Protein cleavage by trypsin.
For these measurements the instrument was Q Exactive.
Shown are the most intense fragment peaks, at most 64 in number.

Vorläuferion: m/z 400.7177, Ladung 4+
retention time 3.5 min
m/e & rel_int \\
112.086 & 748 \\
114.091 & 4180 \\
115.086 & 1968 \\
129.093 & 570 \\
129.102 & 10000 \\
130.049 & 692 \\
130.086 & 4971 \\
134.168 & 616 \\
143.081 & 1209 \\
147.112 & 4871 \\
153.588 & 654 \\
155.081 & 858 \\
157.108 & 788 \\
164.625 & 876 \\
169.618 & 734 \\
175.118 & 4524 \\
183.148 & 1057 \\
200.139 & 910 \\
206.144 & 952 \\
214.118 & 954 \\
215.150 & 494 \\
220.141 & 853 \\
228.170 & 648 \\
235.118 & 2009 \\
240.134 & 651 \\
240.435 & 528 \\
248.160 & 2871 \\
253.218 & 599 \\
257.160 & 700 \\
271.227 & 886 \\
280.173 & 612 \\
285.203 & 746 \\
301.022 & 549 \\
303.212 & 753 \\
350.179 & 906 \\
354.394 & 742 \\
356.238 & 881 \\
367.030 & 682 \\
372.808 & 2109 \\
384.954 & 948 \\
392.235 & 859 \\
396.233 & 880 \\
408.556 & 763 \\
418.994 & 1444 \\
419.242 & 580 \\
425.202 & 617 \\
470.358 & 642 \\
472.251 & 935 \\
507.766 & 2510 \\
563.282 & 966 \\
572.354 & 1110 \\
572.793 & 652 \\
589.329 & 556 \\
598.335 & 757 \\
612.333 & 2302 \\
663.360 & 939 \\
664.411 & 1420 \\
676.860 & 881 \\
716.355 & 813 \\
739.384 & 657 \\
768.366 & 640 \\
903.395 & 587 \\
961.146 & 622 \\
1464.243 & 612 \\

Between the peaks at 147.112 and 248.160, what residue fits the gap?
A residue mass of 101.048, that of threonine (T), matches the observed gap of 101.048.

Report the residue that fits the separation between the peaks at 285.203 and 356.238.
The separation is 71.035, consistent with alanine (A) at residue mass 71.037.

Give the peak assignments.
- 147.112: y1+
- 248.160: y2+
- 716.355: y7+
- 472.251: y9++
- 507.766: y10++
- 285.203: b2+
- 356.238: b3+
- 612.333: b12++
- 408.556: b12+++
- 676.860: b13++
- 129.102: y1-H2O+
- 130.086: y1-NH3+
- 563.282: y11-H2O++
- 169.618: b3-H2O++
- 220.141: b4-H2O++
- 396.233: int AARP
- 112.086: imm(R-NH3)

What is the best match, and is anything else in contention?
RKATEAARPQGGETK - 0.99